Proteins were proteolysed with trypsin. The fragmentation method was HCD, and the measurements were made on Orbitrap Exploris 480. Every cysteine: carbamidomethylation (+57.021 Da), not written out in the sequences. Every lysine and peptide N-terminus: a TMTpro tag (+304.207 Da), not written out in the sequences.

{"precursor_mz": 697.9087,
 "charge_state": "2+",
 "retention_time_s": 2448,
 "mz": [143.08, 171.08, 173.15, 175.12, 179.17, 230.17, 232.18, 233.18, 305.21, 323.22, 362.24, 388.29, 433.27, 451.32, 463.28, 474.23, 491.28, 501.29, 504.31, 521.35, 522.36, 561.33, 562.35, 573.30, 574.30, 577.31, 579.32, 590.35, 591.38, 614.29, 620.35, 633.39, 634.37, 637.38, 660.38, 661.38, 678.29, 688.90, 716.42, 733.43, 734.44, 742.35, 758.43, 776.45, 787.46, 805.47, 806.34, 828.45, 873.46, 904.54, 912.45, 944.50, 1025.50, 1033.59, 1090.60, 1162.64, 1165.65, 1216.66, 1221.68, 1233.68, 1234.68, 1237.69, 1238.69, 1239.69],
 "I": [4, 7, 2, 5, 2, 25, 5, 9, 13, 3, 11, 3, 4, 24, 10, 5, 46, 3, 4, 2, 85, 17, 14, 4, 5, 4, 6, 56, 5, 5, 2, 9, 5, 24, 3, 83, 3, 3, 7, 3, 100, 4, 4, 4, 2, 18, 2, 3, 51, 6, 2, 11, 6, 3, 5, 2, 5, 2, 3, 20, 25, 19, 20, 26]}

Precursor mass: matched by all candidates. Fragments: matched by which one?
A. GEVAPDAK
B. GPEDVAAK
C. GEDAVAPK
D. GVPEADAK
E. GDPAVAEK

(A)
The counts of b and y ions that match are 14 for A, 6 for B, 6 for C, 8 for D and 4 for E.

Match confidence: very high
Labelled peaks: 305.21 intact tag, 362.24 b1, 451.32 y1, 463.28 a2, 491.28 b2, 522.36 y2, 562.35 a3, 590.35 b3, 620.35 y3-NH3, 633.39 a4, 637.38 y3, 661.38 b4, 688.90 precursor-H2O++, 716.42 y4-H2O, 734.44 y4, 758.43 b5, 787.46 y5-H2O, 805.47 y5, 873.46 b6, 904.54 y6, 944.50 b7, 1033.59 y7